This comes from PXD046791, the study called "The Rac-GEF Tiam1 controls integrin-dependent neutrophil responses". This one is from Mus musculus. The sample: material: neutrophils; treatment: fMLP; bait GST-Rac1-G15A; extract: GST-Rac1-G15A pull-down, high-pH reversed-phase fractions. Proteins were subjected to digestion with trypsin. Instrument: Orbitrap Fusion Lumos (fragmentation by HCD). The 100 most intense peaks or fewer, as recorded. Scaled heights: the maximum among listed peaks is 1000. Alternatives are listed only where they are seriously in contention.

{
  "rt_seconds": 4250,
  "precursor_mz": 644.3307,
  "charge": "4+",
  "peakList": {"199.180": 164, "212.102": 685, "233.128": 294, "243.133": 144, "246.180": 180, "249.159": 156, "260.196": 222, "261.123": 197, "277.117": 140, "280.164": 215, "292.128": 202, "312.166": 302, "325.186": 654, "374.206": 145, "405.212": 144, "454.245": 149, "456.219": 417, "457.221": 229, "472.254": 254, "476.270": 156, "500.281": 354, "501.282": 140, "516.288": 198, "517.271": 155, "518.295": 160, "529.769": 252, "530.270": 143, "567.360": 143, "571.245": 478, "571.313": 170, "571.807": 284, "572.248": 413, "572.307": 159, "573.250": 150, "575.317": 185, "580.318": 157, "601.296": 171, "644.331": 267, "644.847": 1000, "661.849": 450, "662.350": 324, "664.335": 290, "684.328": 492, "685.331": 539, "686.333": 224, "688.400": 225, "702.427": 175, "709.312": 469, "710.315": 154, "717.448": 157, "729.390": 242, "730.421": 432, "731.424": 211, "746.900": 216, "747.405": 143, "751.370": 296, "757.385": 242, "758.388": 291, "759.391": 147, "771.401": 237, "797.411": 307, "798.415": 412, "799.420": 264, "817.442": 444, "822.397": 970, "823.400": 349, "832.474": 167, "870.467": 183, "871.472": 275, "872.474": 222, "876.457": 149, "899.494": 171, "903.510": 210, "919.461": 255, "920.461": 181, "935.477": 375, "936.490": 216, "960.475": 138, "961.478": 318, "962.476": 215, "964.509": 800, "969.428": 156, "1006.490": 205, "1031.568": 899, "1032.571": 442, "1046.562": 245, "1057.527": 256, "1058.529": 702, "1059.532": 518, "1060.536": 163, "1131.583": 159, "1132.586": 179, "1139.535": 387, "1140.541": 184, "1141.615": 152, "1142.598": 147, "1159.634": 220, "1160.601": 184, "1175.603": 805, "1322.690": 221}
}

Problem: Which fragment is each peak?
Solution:
ion	m/z
y2	260.196
y4	476.270
y6	717.448
y7	832.474
y8	903.510
y10	1031.568
y10 2+	516.288
y11	1159.634
y11 2+	580.318
y12	1322.690
y12 2+	661.849
y14 2+	746.900
b6	709.312
b7	822.397
b8	935.477
b10	1139.535
y11-H2O	1141.615
y11-NH3	1142.598
y11-H2O 2+	571.313
y11-NH3 2+	571.807
prec 4+	644.331
internal LIM[Oxidation]	374.206
internal IYQ	405.212
y11-NH3 2+ M+1	572.307
y12 2+ M+1	662.350
b6 M+1	710.315
y14 2+ M+1	747.405
b7 M+1	823.400
y10 M+1	1032.571
b10 M+1	1140.541

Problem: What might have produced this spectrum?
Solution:
  IDLDHDLIM[Oxidation]GIYQGAADLKSELK (99%)

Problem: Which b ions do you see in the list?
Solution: b6, b7, b8 and b10.

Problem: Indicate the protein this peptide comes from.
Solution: E3 ubiquitin/ISG15 ligase TRIM25 (Trim25, Q61510), residues 326 to 348.

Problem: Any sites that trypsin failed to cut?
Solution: Total missed: 1 (after K19).